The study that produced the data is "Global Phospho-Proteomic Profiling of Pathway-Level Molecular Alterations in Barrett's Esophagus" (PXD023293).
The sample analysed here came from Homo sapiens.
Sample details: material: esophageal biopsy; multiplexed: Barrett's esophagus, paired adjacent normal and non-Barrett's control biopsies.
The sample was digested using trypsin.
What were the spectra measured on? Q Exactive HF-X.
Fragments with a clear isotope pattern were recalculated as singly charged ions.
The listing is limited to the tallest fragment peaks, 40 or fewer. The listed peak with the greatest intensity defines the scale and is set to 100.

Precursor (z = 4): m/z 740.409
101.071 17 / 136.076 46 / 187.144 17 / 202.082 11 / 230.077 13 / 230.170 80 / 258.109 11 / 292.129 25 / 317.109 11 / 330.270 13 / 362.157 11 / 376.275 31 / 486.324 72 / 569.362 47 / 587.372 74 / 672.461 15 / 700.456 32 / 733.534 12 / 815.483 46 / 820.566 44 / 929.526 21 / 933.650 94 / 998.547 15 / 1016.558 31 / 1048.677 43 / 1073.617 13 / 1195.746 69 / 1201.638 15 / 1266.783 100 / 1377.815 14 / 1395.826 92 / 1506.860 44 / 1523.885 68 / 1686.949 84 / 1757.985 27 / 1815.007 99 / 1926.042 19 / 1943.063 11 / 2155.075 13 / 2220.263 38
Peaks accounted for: Q immonium at 101.071, Y immonium at 136.076, int. NS at 202.082, int. DN at 230.077, tag ion at 230.170, int. QE at 258.109, int. YQ at 292.129, int. DNS at 317.109, a1 at 330.270, y1 at 376.275, b2 at 486.324, b3-18 at 569.362, b3 at 587.372, a4 at 672.461, b4 at 700.456, y2 at 733.534, b5 at 815.483, y3 at 820.566, b6 at 929.526, y4 at 933.650, b7-18 at 998.547, b7 at 1016.558, y5 at 1048.677, y6 at 1195.746, b9 at 1201.638, y7 at 1266.783, y8-18 at 1377.815, y8 at 1395.826, y9-17 at 1506.860, y9 at 1523.885, y10 at 1686.949, y11 at 1757.985, y12 at 1815.007, y13-17 at 1926.042, y13 at 1943.063
Sequence: K[+229.1629]QTIDNSQGAYQEAFDISK[+229.1629]K[+229.1629]
Confidence in the match: confident, 99%
Mods: a TMT 6/10/11-plex tag on K1, a TMT 6/10/11-plex tag on K19 and a TMT 6/10/11-plex tag on K20
Elemental formula: C122[13C]12H215N30[15N]3O41
Theoretical neutral mass: 2957.6067 Da
Bond coverage: 18 of 19
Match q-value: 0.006
Protein match: 14-3-3 protein theta (YWHAQ, P27348)
Position in protein: 139-158
Order not shown by the fragments: K1-Q2